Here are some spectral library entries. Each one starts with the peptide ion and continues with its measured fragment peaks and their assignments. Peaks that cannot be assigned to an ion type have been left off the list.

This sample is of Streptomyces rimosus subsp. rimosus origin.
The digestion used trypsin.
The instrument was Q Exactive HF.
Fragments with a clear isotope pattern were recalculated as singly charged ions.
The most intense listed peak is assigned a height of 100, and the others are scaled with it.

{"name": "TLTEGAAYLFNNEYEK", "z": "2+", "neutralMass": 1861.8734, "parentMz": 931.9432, "MZ": [129.103, 136.076, 147.113, 187.145, 203.103, 213.086, 215.139, 231.098, 258.145, 276.155, 288.120, 298.176, 316.188, 358.135, 359.158, 427.219, 439.220, 484.242, 555.281, 568.263, 626.316, 682.304, 779.323, 789.376, 796.346, 943.415, 1056.501, 1219.565, 1290.603, 1361.644, 1401.642, 1418.662, 1547.707, 1648.749], "i": [11.38, 13.01, 14.81, 100.00, 12.17, 6.77, 65.21, 23.82, 7.28, 9.60, 24.27, 22.50, 19.86, 7.36, 10.07, 13.00, 23.59, 6.47, 19.07, 12.75, 18.39, 26.62, 10.44, 8.27, 53.12, 96.91, 81.79, 95.28, 72.84, 24.03, 6.48, 60.80, 17.20, 18.35], "ion": ["y1-H2O", "Imm-Y", "y1", "a2", "int(TE-CO)", "int(TE-H2O)", "b2", "int(TE)", "y2-H2O", "y2", "int(TEG)", "b3-H2O", "b3", "int(NNE)", "int(TEGA)", "b4-H2O", "y3", "b5-H2O", "b6-H2O", "y4", "b7-H2O", "y5", "y6-NH3", "b8-H2O", "y6", "y7", "y8", "y9", "y10", "y11", "y12-NH3", "y12", "y13", "y14"]}
Confidence: almost certain, 99%

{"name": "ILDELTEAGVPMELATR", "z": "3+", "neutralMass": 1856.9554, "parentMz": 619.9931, "MZ": [157.134, 175.120, 185.129, 197.129, 199.181, 201.087, 201.105, 215.140, 227.176, 229.100, 233.096, 243.134, 245.077, 261.091, 342.202, 347.205, 460.289, 471.244, 589.333, 720.372, 796.413, 817.426, 924.477, 973.525], "i": [2.80, 14.43, 2.97, 3.39, 8.01, 3.55, 8.17, 5.06, 6.11, 5.44, 3.95, 2.57, 3.11, 5.20, 2.52, 3.27, 9.92, 6.37, 23.12, 24.22, 4.79, 100.00, 3.00, 3.68], "ion": ["int(LA-CO)", "y1", "int(LA)", "int(VP)", "a2", "int(EA)", "int(PM-CO)", "int(LT)", "b2", "int(PM)", "int(ME-CO)", "int(EL)", "int(DE)", "int(ME)", "b3", "y3", "y4", "b4", "y5", "y6", "b7-H2O", "y7", "b9-H2O", "y9"]}
Confidence: almost certain, 99%